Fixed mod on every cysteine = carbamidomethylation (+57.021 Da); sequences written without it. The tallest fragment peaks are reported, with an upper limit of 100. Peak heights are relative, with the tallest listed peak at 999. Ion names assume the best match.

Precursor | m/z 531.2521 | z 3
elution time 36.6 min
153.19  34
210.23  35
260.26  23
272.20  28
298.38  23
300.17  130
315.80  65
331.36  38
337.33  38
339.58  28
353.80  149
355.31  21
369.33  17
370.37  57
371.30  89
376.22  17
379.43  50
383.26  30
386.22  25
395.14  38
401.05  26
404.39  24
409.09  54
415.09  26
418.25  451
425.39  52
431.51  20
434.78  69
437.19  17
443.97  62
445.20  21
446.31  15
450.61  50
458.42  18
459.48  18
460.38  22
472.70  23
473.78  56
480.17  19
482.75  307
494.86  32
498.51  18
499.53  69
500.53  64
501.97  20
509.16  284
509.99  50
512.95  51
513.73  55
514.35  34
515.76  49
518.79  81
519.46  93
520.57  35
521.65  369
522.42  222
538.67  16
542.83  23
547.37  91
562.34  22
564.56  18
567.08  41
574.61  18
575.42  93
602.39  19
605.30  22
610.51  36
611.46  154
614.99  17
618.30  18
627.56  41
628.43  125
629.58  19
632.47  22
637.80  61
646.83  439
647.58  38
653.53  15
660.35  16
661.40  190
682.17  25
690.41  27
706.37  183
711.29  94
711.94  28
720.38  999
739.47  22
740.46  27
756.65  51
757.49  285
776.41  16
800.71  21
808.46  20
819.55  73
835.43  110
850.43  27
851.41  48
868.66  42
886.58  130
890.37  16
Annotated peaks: y(1) at 153.19; y(2) at 300.17; y(3) at 371.30; y(5) at 628.43; y(6) at 757.49; y(7) at 886.58; y(8)++ at 509.16; b(2) at 260.26; b(3) at 331.36; b(4) at 460.38; b(5) at 575.42; b(6) at 706.37; b(6)++ at 353.80; b(7) at 835.43; b(7)++ at 418.25; b(8)++ at 482.75; b(10)++ at 611.46; b(11)++ at 646.83; b(12)++ at 720.38; b(9)++ or a(5) at 547.37; y(5) isotope at 629.58
Interpretation: R[Label:13C(6)]PAEDMEEEQAFK[Label:13C(6)]
Chance of being right: 99%
Chemical formula: C54[13C]12H102N18O25S; Theoretical neutral mass: 1590.7387 Da; Error: -2.6 ppm; Explained intensity: 55%; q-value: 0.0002; Protein match: Heterogeneous nuclear ribonucleoprotein K (Hnrnpk, P61979); Location: 22-34; Order not fixed by the main ion series: R1-P2, E9-Q10

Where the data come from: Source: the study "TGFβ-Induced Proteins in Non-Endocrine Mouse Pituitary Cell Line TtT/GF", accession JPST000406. The sample was sourced from Mus musculus. Sample conditions: strain: TtT/GF; material: cultured cells; silac mix: vehicle (light) and TGFβ (heavy); fraction: fraction 3. Proteins were subjected to digestion with trypsin. Measured on LTQ Orbitrap. Fragments were measured at unit resolution, so match them within 0.5 m/z.